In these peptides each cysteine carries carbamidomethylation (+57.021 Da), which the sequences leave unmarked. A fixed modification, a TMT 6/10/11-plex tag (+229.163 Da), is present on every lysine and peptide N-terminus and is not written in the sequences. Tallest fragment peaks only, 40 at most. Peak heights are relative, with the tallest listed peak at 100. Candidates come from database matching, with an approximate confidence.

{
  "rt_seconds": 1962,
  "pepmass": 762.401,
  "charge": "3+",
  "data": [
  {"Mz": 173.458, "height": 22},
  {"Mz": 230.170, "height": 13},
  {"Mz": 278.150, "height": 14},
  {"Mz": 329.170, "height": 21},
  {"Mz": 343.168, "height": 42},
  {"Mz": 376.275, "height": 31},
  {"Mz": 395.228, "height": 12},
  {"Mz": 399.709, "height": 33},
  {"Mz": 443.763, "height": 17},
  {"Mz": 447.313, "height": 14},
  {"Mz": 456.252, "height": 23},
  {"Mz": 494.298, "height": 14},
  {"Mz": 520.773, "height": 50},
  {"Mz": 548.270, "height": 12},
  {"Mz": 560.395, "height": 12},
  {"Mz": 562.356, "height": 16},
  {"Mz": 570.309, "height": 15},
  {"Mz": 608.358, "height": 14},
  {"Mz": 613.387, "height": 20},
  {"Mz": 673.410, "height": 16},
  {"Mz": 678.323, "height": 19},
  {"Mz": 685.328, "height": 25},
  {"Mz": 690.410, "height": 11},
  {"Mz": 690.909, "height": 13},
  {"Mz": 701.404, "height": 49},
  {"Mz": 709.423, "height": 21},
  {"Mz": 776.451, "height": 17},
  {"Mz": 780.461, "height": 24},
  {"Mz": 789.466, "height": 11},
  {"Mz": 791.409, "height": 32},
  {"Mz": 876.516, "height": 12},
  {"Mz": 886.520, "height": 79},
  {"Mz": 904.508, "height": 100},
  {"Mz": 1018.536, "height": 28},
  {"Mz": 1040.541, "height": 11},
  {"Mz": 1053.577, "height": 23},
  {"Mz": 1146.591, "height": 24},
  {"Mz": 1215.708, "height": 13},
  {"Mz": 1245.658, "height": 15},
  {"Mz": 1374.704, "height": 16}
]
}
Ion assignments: y5 = 678.323 | y6 +I = 791.409 | y8 +NI = 1018.536 | y9 +Q = 1146.591 | y10 +V = 1245.658 | y11 +E = 1374.704 | b3 +TGC = 548.270 | b4 +H = 685.328 | b4²⁺ = 343.168 | b5²⁺ +L = 399.709 | b6²⁺ +L = 456.252 | b7 +E = 1040.541 | b7²⁺ = 520.773 | b8²⁺ +V = 570.309 | cleaved tag = 230.170
Proposed sequence: TGCHLLEVQNIITELCR
Match probability: 99%
Modified residues: only the fixed ones
Molecular formula: C94[13C]4H166N27[15N]O30S2
Share of listed intensity explained: 37%
Bonds covered: 9 of 16
From protein: Rapamycin-insensitive companion of mTOR (RICTOR, Q6R327)
Observed mass: 2284.181 Da
Stretches of unproven order: T1-C3, N10-I11, T13-R17

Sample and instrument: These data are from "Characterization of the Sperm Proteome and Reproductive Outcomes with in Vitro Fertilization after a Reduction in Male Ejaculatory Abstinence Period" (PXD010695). Sample source (organism): Homo sapiens. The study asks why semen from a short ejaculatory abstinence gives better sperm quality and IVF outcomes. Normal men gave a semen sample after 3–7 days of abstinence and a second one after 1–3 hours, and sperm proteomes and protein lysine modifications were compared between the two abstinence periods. Sample conditions: material: sperm from semen; clinical group: normal. Proteins were proteolysed with trypsin. Acquisition details: instrument Orbitrap Fusion, fragmentation HCD.